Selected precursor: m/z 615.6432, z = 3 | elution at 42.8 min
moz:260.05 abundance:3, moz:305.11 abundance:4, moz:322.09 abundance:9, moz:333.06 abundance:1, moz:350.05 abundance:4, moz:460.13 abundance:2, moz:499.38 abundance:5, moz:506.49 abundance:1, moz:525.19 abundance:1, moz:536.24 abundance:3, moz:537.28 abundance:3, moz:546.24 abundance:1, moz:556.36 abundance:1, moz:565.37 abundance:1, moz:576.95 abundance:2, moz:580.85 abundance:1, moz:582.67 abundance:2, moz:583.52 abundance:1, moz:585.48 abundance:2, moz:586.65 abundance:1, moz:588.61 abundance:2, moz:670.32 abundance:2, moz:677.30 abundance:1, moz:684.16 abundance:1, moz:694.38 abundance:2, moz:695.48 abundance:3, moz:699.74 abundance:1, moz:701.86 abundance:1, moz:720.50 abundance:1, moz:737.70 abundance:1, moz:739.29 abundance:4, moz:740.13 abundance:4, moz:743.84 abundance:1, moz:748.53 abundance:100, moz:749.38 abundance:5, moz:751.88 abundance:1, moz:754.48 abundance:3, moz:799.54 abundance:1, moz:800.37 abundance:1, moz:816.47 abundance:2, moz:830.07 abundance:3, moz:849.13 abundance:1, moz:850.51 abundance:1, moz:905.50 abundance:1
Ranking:
- WYPLKEQTESIEHGK, highly likely, 90%
Molecular formula: C84H125N21O26; Theoretical neutral mass: 1843.9105 Da; Protein: Protein piccolo (Pclo, Q9QYX7); Protein positions: 4750-4764; Protein's organism: Mus musculus; Measured neutral mass: 1843.908 Da
Peak assignments: y13²⁺ at 748.53; y13³⁺ at 499.38; y14²⁺ +Y at 830.07; b2 +WY at 350.05; a2 at 322.09

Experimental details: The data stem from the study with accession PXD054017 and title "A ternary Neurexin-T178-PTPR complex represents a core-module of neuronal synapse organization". The study's record names Mus musculus and Rattus norvegicus. Sample conditions: material: brain membrane fraction; treatment: affinity purification with anti-NRX1A; method: Orbitrap Elite, CID top10. Digestion was done with trypsin. Precursors were fragmented using CID. Fragment tolerance: 0.5 m/z.